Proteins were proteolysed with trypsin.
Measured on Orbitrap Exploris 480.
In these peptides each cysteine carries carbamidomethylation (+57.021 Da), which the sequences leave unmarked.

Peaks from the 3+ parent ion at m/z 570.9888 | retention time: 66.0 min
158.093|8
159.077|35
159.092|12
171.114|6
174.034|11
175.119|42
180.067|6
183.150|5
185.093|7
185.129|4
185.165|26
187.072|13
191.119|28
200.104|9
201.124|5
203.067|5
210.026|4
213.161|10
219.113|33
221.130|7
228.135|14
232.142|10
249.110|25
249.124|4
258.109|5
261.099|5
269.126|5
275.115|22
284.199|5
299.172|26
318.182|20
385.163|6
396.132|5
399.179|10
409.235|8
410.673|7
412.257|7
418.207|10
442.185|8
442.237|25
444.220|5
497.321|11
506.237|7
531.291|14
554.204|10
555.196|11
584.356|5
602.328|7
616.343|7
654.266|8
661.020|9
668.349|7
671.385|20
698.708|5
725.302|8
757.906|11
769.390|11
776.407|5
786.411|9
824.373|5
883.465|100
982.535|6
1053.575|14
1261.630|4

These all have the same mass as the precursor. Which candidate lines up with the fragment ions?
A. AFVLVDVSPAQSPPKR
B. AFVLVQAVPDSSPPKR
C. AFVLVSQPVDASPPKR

Option B. Matching the b and y ions to the spectrum gives 5 for A, 11 for B and 5 for C.

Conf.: 99%
Labelled peaks:
m/z 175.12: y1
m/z 497.32: y4
m/z 584.36: y5
m/z 671.39: y6
m/z 786.41: y7
m/z 883.47: y8
m/z 442.24: y8²⁺
m/z 982.54: y9
m/z 1053.58: y10
m/z 219.11: b2
m/z 318.18: b3
m/z 158.09: y1-NH3
m/z 769.39: y7-NH3
m/z 191.12: a2
m/z 171.11: internal AV
m/z 185.09: internal SP
m/z 185.17: internal VL-CO
m/z 200.10: internal QA
m/z 203.07: internal DS
m/z 213.16: internal VL
m/z 228.14: internal VQ
m/z 299.17: internal VQA
m/z 412.26: internal LVQA